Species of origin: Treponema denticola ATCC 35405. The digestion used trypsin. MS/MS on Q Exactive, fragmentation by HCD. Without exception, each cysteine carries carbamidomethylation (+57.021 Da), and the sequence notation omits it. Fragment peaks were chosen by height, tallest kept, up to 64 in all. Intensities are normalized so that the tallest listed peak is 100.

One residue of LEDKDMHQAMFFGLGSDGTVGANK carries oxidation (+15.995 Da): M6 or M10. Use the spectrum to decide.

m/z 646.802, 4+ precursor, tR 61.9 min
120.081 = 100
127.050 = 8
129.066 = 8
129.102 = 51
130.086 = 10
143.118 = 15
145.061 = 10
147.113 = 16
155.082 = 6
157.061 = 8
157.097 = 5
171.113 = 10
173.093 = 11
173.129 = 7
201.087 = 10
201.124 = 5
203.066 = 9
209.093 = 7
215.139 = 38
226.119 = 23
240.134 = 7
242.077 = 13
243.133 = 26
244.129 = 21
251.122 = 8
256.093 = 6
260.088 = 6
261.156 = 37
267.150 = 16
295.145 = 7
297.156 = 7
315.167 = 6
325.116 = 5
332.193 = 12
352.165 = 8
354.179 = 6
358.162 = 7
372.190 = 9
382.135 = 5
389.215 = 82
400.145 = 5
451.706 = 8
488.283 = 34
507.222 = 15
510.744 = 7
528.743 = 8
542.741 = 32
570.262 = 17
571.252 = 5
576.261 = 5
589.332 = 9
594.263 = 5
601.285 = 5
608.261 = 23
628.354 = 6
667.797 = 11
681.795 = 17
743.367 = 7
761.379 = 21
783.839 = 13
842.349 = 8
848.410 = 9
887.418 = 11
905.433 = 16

Looking at b8++ at 507.222 and b9++ at 542.741, the match is with M6, not with M10. LEDKDM(ox)HQAMFFGLGSDGTVGANK, with M6 as the site.

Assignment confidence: 0.98
Peak annotations:
120.081  imm(F)
127.050  internal GS-H2O
129.066  internal GA
129.102  y1-H2O
130.086  y1-NH3
143.118  internal GL-CO
145.061  internal GS
147.113  y1
157.097  internal VG
171.113  internal GL
173.129  internal TV-CO
201.124  internal TV
203.066  internal SD
215.139  a2
242.077  internal GSD-H2O
243.133  b2
244.129  y2-NH3
260.088  internal GSD
261.156  y2
267.150  internal FF-CO
295.145  internal FF
315.167  y3-NH3
332.193  y3
352.165  internal FFG
358.162  b3
372.190  y4-NH3
389.215  y4
488.283  y5
507.222  b8++
542.741  b9++
589.332  y6
601.285  b5
608.261  b10++
681.795  b11++
743.367  y8-H2O
761.379  y8
783.839  b13++
848.410  y9
887.418  y10-H2O
905.433  y10